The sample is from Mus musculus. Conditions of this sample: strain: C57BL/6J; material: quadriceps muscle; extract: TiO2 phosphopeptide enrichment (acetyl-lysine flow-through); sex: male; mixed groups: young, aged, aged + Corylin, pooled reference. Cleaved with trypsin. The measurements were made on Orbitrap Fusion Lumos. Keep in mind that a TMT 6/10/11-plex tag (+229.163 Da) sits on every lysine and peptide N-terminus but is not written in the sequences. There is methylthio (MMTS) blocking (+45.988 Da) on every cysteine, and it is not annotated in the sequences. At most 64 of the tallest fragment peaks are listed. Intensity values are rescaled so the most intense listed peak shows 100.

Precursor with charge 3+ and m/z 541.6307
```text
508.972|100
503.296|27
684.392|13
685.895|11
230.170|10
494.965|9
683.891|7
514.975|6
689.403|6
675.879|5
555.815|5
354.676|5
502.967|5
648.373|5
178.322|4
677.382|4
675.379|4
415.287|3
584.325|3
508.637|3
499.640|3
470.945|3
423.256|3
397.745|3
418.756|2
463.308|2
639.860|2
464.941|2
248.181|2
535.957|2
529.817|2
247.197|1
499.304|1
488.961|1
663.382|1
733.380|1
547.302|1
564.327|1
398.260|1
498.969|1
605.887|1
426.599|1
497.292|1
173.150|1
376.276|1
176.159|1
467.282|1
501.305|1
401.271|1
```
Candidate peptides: {"PAS[Phospho]GRRPESK": "very likely"}
Elemental formula: C60[13C]8H118N19[15N]2O22P
Calculated monoisotopic mass: 1621.8707 Da
Share of listed intensity explained: 47%
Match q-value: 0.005
Species: Mus musculus
Precursor neutral mass: 1621.870 Da
Order not fixed by the main ion series: P1-A2, P7-E8
Labelled peaks:
mz,ion
230.170,whole tag
376.276,y1
398.260,b2
418.756,b6-H3PO4++
423.256,y5++
463.308,y2
467.282,b3-H3PO4
501.305,y6++
508.972,p-H3PO4+++
529.817,y7++
535.957,p-NH3+++
564.327,y8-H3PO4++
689.403,y4